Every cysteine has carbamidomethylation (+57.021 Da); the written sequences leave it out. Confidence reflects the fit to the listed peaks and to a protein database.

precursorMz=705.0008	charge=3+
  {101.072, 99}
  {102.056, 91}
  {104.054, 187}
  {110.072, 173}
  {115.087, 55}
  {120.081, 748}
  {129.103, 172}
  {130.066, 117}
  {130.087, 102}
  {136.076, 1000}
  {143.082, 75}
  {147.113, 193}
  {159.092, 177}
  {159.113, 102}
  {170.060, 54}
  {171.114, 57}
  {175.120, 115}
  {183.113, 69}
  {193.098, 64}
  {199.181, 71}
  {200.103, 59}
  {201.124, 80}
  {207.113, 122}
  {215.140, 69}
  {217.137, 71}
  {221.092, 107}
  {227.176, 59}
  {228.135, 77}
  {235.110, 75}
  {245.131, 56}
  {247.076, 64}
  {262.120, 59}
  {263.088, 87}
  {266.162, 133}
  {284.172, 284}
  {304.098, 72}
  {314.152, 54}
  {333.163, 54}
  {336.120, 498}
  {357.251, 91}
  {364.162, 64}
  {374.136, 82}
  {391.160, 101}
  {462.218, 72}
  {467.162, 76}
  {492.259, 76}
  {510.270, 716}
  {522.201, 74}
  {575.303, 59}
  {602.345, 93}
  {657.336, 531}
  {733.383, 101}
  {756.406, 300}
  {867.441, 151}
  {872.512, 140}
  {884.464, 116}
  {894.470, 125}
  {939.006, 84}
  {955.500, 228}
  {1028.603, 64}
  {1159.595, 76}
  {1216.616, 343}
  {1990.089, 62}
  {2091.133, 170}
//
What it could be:
1. YGDMMLSVGGFAQVFPEHK | 99%
Formula: C96H141N23O27S2
Monoisotopic mass: 2111.9809 Da
Share of listed intensity explained: 75%
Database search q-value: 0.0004
Order not shown by the fragments: Y1-G2, M5-V8, G10-F11
Annotation: 101.072 is immonium Q, 102.056 is immonium E, 104.054 is immonium M, 110.072 is immonium H, 120.081 is immonium F, 129.103 is y1-H2O, 130.087 is y1-NH3, 136.076 is immonium Y, 147.113 is y1, 183.113 is int(LS-H2O), 193.098 is a2, 200.103 is int(AQ), 201.124 is int(LS), 207.113 is y3^2+, 217.137 is int(ML-CO), 221.092 is b2, 228.135 is int(QV), 245.131 is int(ML), 247.076 is int(DM), 262.120 is int(GGF), 263.088 is int(MM), 266.162 is y2-H2O, 284.172 is y2, 304.098 is int(GDM), 336.120 is b3, 364.162 is int(PEH), 467.162 is b4, 492.259 is y4-H2O, 510.270 is y4, 657.336 is y5, 756.406 is y6, 867.441 is y7-NH3, 884.464 is y7, 955.500 is y8, 1159.595 is y10, 1216.616 is y11

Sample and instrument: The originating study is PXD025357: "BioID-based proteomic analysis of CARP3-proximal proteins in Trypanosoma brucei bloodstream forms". The sample derives from Trypanosoma brucei. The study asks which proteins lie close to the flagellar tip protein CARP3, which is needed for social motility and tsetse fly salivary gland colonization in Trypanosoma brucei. Experimental condition: material: cells; time: bloodstream form. Digestion enzyme: trypsin. Mass spectrometer used: Q Exactive. Processing: isotope clusters collapsed and converted to charge 1; other peaks left as measured.